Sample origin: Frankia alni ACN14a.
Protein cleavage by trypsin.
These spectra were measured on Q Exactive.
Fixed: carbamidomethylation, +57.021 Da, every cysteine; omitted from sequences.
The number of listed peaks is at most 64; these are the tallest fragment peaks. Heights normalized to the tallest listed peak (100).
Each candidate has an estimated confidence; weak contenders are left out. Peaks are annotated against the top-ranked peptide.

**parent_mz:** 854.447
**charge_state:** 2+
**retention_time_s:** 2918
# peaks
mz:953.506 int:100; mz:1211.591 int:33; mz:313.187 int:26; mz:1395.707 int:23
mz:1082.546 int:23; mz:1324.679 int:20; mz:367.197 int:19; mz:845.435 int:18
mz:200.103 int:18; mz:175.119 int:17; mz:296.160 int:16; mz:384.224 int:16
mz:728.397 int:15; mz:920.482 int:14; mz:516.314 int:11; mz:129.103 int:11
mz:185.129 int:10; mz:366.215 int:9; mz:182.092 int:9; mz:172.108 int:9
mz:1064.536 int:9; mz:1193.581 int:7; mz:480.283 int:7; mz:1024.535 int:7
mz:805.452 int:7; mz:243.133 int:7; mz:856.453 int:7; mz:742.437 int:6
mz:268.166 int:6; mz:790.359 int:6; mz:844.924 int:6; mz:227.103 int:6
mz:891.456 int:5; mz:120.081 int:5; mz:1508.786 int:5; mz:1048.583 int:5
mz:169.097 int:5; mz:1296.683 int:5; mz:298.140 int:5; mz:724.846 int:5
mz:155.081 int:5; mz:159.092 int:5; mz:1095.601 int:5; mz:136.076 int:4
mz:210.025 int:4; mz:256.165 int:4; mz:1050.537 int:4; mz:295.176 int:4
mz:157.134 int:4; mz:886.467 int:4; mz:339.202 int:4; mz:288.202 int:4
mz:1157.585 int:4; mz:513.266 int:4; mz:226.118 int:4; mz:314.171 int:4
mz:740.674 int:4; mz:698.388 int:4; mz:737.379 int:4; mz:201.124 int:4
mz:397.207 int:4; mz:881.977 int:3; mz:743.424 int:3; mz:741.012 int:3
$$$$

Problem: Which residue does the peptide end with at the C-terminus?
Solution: Arginine, R.

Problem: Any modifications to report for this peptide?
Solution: Nope.

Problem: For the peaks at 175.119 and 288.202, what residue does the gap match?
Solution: The gap is 113.083, which matches leucine or isoleucine (L/I), residue mass 113.084.

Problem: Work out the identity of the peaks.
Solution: {"175.119": "y1", "288.202": "y2", "516.314": "y4", "728.397": "y6", "856.453": "y8", "953.506": "y9", "1082.546": "y10", "1211.591": "y11", "1324.679": "y12", "1395.707": "y13", "1508.786": "y14", "200.103": "b2", "313.187": "b3", "384.224": "b4", "1064.536": "y10-18", "1193.581": "y11-18", "182.092": "b2-18", "295.176": "b3-18", "296.160": "b3-17", "366.215": "b4-18", "367.197": "b4-17", "480.283": "b5-17", "737.379": "b7-18", "891.456": "b9-18", "172.108": "a2", "845.435": "precursor-18^2", "155.081": "PG internal", "157.134": "AI-28 internal", "169.097": "AP internal", "185.129": "AI internal", "226.118": "PGA internal", "227.103": "EP internal", "243.133": "LE internal", "256.165": "AIA internal", "314.171": "ALE internal"}

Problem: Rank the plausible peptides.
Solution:
1. QAIALEEPGAPDEVLR (prob. 99%)

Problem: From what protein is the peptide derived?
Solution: RNA nucleotidyltransferase (cca, Q0RAQ5), residues 287 to 302.

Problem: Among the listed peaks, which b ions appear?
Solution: b2, b3 and b4.

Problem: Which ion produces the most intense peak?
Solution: The peak at m/z 953.506 is assigned to y9, which represents the last 9 residues (PGAPDEVLR), charge 1+.